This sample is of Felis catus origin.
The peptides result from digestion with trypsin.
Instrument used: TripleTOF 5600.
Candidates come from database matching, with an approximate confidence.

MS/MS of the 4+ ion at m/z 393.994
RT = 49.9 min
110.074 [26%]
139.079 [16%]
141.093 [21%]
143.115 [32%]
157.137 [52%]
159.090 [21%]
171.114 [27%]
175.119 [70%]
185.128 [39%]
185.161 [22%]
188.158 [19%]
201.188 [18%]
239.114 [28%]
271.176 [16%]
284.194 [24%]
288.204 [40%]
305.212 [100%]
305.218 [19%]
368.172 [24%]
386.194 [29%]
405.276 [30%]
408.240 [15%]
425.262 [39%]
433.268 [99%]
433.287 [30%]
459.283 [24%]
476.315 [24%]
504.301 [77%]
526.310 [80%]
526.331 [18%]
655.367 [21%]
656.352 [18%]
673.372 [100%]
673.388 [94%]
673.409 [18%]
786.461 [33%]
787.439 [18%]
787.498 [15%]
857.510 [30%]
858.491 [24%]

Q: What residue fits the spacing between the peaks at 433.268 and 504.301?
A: The residue matching the gap of 71.033 is alanine (A), residue mass 71.037.

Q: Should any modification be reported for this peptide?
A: Yes, the peptide is modified: an iTRAQ 8-plex tag on the N-terminus.

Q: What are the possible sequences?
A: [iTRAQ8plex]-QALVAIFTHLR (prob. 0.99)

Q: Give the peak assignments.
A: 305.212: intact tag, 673.372: y5, 433.268: b1, 526.310: y4, 504.301: b2, 175.119: y1, 288.204: y2, 185.128: internal AL, 425.262: y3, 786.461: y6, 405.276: a1, 857.510: y7, 239.114: internal TH, 171.114: internal VA, 110.074: Imm-H, 284.194: internal ALV, 476.315: a2, 655.367: y5-H2O, 526.331: y9-H2O^2, 656.352: y5-NH3, 271.176: y2-NH3, 787.498: b5, 408.240: y3-NH3

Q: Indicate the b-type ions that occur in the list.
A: b1, b2 and b5.

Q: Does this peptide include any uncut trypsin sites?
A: No site was missed.

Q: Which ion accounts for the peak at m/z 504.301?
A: That peak, m/z 504.301, is b2: the first 2 residues (QA), charge 1+.

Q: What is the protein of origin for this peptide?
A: AAA+ ATPase domain-containing protein (DYNC1H1, A0ABI7XU61), residues 355 to 365.